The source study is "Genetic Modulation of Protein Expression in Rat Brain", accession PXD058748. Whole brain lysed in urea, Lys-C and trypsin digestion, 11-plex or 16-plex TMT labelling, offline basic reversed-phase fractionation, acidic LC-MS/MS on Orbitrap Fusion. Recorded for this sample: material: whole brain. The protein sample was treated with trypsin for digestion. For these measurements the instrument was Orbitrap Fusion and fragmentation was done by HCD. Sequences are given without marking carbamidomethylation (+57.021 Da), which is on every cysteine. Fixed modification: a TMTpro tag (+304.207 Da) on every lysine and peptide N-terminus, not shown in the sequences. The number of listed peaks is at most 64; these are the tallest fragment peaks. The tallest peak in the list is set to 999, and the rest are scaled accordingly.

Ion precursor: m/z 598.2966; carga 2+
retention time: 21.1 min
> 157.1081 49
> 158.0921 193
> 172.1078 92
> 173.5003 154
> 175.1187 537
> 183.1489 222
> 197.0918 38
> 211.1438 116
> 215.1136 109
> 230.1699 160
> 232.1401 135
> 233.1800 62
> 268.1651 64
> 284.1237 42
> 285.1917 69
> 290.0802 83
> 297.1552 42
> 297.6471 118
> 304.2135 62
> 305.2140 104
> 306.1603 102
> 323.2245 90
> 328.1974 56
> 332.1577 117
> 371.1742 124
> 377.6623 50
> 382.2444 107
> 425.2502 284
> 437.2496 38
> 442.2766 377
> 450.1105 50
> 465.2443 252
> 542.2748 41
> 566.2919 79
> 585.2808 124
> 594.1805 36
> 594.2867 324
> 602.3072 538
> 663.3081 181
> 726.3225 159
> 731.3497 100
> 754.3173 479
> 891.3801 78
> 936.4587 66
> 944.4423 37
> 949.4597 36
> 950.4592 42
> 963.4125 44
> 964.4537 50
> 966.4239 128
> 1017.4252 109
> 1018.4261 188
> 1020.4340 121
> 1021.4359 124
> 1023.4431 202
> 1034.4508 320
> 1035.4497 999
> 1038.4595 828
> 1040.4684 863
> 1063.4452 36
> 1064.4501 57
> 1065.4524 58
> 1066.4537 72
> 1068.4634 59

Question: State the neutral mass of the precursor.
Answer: It is 1194.579 Da, since (m/z − 1.00728) × 2 gives that value.

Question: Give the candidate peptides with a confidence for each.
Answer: CECPLGR
Chance of being right: 0.98

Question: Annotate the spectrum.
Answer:
175.1187  y1
232.1401  y2
442.2766  y4
602.3072  y5
731.3497  y6
465.2443  b1
594.2867  b2
754.3173  b3
964.4537  b5
157.1081  y1-H2O
158.0921  y1-NH3
215.1136  y2-NH3
328.1974  y3-NH3
425.2502  y4-NH3
585.2808  y5-NH3
437.2496  a1
566.2919  a2
726.3225  a3
936.4587  a5
268.1651  int PLG
371.1742  int CPL
305.2140  tag ion

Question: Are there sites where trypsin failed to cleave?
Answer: None were missed.